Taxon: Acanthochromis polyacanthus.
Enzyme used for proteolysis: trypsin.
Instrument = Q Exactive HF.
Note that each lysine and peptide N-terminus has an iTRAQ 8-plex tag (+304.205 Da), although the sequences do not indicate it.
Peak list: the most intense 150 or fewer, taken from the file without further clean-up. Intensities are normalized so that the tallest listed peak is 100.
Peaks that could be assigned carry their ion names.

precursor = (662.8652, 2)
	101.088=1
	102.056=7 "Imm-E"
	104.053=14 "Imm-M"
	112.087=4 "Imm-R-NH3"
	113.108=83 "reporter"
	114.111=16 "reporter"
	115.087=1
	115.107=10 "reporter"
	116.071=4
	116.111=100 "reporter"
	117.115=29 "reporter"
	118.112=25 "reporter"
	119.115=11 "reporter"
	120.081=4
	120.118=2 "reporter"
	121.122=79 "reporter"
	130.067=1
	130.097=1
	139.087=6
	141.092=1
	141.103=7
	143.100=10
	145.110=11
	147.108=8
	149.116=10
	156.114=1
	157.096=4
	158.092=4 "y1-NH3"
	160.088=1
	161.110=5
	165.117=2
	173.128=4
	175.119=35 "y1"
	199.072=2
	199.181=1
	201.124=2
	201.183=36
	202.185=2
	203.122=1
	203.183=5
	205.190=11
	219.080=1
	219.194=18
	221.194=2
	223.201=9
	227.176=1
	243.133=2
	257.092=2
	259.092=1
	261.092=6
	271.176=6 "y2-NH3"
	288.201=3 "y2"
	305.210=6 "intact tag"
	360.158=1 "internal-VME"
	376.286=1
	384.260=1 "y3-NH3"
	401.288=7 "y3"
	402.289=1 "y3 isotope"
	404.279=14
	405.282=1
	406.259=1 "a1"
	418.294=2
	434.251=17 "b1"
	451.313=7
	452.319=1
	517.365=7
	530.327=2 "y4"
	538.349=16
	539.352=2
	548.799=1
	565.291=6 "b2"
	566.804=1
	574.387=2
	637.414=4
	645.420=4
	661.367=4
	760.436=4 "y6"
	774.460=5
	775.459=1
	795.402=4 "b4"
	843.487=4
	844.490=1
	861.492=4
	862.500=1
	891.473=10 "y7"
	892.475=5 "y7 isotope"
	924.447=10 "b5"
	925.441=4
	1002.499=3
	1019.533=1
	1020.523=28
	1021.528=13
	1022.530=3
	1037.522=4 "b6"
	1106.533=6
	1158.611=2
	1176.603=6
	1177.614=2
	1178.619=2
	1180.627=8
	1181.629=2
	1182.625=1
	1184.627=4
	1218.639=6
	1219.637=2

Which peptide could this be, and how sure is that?
EMVMELIR (0.99)

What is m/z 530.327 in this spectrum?
The identity of the m/z 530.327 peak is y4: the last 4 residues (ELIR), charge 1+.

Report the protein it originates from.
Far upstream element (FUSE) binding protein 1 (A0A3Q1GFN6), residues 236 to 243; it is shared, with other genes numbering 2.